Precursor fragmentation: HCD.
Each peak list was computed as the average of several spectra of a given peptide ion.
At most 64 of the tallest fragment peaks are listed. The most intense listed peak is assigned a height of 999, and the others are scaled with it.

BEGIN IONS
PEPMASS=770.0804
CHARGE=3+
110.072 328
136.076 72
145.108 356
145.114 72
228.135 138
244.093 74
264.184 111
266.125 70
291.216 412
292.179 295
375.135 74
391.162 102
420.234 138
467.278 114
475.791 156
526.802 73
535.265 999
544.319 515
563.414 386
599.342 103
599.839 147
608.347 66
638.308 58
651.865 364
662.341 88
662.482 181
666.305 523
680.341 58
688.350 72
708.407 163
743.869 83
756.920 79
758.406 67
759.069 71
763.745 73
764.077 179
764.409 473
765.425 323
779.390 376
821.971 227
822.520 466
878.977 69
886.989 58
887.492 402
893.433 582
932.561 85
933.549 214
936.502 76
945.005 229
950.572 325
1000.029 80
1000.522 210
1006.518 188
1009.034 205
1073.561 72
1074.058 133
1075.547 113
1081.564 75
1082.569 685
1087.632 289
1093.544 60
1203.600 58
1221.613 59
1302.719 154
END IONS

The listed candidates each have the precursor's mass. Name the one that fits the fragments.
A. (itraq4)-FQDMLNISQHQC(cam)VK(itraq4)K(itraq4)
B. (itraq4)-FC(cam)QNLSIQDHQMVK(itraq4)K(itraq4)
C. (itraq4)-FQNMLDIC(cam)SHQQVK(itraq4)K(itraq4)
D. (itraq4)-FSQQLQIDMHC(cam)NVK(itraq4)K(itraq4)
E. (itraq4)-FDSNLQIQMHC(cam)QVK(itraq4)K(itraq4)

A, (itraq4)-FQDMLNISQHQC(cam)VK(itraq4)K(itraq4).

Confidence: 99%
Fragment matches: b3 (535.265), b6 (893.433), b4 (666.305), y6^2+ (544.319), p-17^3+ (764.409), y4 (822.520), y1 (291.216), y12^2+ (887.492), y2 (563.414), b5 (779.390), y8^2+ (651.865), intact tag (145.108), H immonium (110.072), y5 (950.572), y10^2+ (765.425), b1 (292.179), y6 (1087.632), y13^2+ (945.005), y11^2+ (821.971), y5-17 (933.549), y14^2+ (1009.034), b7 (1006.518), y3 (662.482), p-18^3+ (764.077), y9^2+ (708.407), y5^2+ (475.791), y8 (1302.719), y7-17^2+ (599.839), int(LN) (228.135), b2 (420.234), y5-17^2+ (467.278), b8-18 (1075.547), a1 (264.184), b11^2+ (743.869), y14-18^2+ (1000.029), y10-17^2+ (756.920), int(QDM) (375.135), int(QD) (244.093), int(QH) (266.125), y12-17^2+ (878.977), y7^2+ (608.347), b8 (1093.544), b9 (1221.613), a4 (638.308), b9-18 (1203.600)